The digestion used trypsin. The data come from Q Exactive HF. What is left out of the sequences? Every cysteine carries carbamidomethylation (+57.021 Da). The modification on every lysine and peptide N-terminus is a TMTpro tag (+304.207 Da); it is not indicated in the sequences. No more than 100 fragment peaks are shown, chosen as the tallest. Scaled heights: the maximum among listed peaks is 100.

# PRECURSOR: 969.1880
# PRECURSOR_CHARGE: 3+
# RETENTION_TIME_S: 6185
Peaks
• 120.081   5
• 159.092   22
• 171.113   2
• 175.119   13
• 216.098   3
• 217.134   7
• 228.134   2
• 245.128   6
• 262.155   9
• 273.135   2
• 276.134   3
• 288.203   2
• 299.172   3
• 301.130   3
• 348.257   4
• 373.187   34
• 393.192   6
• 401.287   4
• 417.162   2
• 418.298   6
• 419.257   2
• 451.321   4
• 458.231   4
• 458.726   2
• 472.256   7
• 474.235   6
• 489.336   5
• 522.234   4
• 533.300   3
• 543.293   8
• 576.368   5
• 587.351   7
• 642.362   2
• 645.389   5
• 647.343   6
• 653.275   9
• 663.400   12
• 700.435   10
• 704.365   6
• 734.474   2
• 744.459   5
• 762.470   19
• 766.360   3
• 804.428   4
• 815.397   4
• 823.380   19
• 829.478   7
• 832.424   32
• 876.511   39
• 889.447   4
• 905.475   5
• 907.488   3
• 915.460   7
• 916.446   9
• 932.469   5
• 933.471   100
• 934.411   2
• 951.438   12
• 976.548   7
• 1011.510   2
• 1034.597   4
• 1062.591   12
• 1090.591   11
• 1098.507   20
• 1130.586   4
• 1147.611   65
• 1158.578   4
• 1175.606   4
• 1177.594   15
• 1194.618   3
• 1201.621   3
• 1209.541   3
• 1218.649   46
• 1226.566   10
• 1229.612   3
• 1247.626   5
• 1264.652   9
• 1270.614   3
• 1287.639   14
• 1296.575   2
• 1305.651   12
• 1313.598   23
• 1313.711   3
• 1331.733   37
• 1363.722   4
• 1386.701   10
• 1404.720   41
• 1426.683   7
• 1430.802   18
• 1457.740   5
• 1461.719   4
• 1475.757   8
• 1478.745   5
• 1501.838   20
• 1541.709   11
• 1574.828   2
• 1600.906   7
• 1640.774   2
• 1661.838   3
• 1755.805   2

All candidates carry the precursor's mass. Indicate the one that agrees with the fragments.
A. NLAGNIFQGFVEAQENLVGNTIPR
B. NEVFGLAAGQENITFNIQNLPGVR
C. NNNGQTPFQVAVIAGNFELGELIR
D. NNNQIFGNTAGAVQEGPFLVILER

C
Matched fragment ions of the b and y series: 3 for A, 2 for B, 25 for C and 5 for D.

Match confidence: high
Peak assignments: 120.081 is imm(F), 171.113 is VA internal, 175.119 is y1, 217.134 is PF-CO internal, 228.134 is QV internal, 245.128 is PF internal, 276.134 is FQ internal, 288.203 is y2, 299.172 is QVA internal, 373.187 is PFQ internal, 401.287 is y3, 419.257 is b1, 472.256 is PFQV internal, 474.235 is QTPF internal, 533.300 is b2, 543.293 is PFQVA internal, 587.351 is y5, 642.362 is PFQVAV internal, 647.343 is b3, 700.435 is y6, 704.365 is b4, 804.428 is a5, 815.397 is b5-NH3, 829.478 is y7, 832.424 is b5, 905.475 is a6, 915.460 is b6-H2O, 916.446 is b6-NH3, 933.471 is b6, 976.548 is y8, 1090.591 is y9, 1130.586 is y10-NH3, 1147.611 is y10, 1177.594 is b8, 1201.621 is y11-NH3, 1218.649 is y11, 1287.639 is b9-H2O, 1305.651 is b9, 1313.711 is y12-H2O, 1331.733 is y12, 1386.701 is b10-H2O, 1404.720 is b10, 1430.802 is y13, 1457.740 is b11-H2O, 1475.757 is b11, 1501.838 is y14, 1574.828 is b12, 1600.906 is y15